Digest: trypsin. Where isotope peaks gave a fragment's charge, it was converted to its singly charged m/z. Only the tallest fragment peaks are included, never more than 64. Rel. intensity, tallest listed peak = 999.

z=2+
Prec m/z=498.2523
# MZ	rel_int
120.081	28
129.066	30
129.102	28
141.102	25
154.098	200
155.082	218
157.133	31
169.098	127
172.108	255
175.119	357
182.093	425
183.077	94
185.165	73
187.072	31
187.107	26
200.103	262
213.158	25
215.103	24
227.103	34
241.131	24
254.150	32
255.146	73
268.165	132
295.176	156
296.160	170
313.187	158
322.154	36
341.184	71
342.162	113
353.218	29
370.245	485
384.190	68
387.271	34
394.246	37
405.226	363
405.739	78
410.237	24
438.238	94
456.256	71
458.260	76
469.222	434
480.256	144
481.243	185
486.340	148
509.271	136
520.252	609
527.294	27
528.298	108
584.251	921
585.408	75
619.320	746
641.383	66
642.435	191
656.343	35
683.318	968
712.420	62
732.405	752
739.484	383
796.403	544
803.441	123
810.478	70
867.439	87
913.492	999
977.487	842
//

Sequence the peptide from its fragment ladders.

Neutral mass 994.490 Da (precursor m/z 498.2523, 2+).

y series (read from the C-terminus; start 19.018, water plus a proton):
y1 175.119: +156.101 = R
y2 322.154: +147.035 = M(+15.99)
y3 469.222: +147.068 = F
y4 584.251: +115.029 = D
y5 683.318: +99.067 = V
y6 796.403: +113.085 = L/I
y7 867.439: +71.036 = A
MH+ minus the last y ion: 128.06 = Q

b series, reading in from the N-terminus, initial value a proton (1.007):
b2 200.103: +199.096 = perhaps A + Q (order unknown)
b3 313.187: +113.084 = L/I

The matched peptide is QAIVDFM(+15.99)R, calculated mass 994.491 Da. Telling L from I takes more than these masses.

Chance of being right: 99%
Peaks accounted for:
683.318	y5
584.251	y4
732.405	y6-CH4SO
619.320	y5-CH4SO
520.252	y4-CH4SO
796.403	y6
469.222	y3
182.093	b2-H2O
405.226	y3-CH4SO
175.119	y1
200.103	b2
172.108	a2
296.160	b3-NH3
313.187	b3
295.176	b3-H2O
509.271	b5-H2O
803.441	y7-CH4SO
342.162	y5++
183.077	b2-NH3
867.439	y7
394.246	b4-H2O
322.154	y2
656.343	b6-H2O
120.081	immonium F